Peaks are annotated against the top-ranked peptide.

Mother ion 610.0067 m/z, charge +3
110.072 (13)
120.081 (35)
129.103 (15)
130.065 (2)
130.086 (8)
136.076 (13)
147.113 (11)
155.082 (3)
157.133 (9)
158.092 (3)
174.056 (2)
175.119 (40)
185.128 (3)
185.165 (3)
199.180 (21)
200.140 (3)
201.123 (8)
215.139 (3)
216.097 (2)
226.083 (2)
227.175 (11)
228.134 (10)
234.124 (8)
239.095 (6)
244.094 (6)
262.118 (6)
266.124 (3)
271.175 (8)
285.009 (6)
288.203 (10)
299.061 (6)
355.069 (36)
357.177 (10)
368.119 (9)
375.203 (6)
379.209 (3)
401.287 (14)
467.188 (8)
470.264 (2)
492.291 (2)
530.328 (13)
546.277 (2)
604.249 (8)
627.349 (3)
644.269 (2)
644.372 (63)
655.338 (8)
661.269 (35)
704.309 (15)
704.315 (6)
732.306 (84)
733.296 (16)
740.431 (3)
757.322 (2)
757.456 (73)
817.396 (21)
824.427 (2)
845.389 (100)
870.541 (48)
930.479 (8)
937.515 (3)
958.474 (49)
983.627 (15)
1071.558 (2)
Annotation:
845.39  b8
732.31  b7
757.46  y6
644.37  y5
958.47  b9
870.54  y7
175.12  y1
661.27  b6
817.40  a8
199.18  int(LL-CO)
704.31  a7
983.63  y8
401.29  y3
110.07  imm H
530.33  y4
227.18  int(LL)
228.13  int(LN)
357.18  int(LNE)
288.20  y2
368.12  b3
157.13  int(AL-CO)
467.19  b4
604.25  b5
271.18  y2-NH3
930.48  a9
244.09  int(NE)
158.09  y1-NH3
627.35  y5-NH3
740.43  y6-NH3
379.21  int(HGAL)
266.12  int(HGA)
185.13  int(AL)
200.14  int(LN-CO)
470.26  int(ILNE)
1071.56  b10
226.08  int(NE-H2O)
216.10  int(NE-CO)
Best hit: DDHVHGALLILNELLR
Certainty: very strong
PTMs: none
Error: -1.1 ppm
Bond coverage: 13 of 15
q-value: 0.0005

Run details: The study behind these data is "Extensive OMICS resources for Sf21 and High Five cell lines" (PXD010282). Species in the dataset: Spodoptera frugiperda and Trichoplusia ni. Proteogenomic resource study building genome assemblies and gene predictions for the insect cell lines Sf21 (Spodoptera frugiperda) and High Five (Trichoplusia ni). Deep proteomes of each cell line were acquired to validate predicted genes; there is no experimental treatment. Conditions of this sample: strain: Sf21; material: cells; extract: tryptic peptides, high pH reversed-phase prefractionated; method: MaxQuant Andromeda peak list, HCD FTMS. The protease used was trypsin. Charge deconvolution was applied to those fragments whose charge was readable.